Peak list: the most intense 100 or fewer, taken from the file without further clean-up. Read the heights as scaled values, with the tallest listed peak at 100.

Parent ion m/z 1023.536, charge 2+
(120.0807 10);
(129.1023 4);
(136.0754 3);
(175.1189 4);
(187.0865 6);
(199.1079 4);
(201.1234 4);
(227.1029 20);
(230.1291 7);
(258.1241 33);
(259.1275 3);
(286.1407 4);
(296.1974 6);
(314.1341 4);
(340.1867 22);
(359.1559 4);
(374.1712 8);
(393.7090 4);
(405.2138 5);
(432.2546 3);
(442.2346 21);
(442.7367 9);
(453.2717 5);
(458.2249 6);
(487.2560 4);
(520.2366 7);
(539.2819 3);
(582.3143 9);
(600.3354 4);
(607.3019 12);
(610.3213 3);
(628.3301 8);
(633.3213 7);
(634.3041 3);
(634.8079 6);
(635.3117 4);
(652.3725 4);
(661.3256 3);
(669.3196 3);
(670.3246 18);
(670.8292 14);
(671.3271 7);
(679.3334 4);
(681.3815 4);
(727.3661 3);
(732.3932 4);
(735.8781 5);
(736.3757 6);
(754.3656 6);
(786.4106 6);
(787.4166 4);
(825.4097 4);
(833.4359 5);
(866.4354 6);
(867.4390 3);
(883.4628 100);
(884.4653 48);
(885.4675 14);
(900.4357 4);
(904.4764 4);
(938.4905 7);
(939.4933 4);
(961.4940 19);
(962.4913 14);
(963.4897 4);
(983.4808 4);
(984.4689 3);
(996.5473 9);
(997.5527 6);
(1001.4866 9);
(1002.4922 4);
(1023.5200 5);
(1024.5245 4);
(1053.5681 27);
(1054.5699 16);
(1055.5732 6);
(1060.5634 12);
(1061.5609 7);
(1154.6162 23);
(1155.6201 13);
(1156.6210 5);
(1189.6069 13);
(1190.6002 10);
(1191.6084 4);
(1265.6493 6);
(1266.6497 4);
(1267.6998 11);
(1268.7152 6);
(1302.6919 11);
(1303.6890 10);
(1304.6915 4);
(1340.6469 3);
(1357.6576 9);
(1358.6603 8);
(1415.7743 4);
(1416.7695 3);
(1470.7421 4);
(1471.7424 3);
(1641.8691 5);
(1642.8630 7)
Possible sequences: {"AWFPEIIEVGATVLDSNGK": "firm"}
Theoretical neutral mass: 2045.0470 Da | Explained intensity: 30% | Backbone bonds with an ion: 12 of 18
Assignments: 405.2138: y_4, 520.2366: y_5, 633.3213: y_6, 732.3932: y_7, 833.4359: y_8, 904.4764: y_9, 961.4940: y_10, 1060.5634: y_11, 1189.6069: y_12, 1302.6919: y_13, 1415.7743: y_14, 258.1241: b_2, 129.1023: y_1-H2O, 230.1291: a_2, 286.1407: int. EVG, 340.1867: int. PEI, 374.1712: int. FPE, 453.2717: int. PEII, 487.2560: int. FPEI, 582.3143: int. PEIIE, 681.3815: int. PEIIEV, 120.0807: Imm-F, 259.1275: b_2 iso1, 962.4913: y_10 iso1, 963.4897: y_10 iso2, 1061.5609: y_11 iso1, 1190.6002: y_12 iso1, 1191.6084: y_12 iso2, 1303.6890: y_13 iso1, 1304.6915: y_13 iso2, 1416.7695: y_14 iso1

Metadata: Peptides were produced with trypsin as the protease. Data were collected with HCD fragmentation on Orbitrap Exploris 480.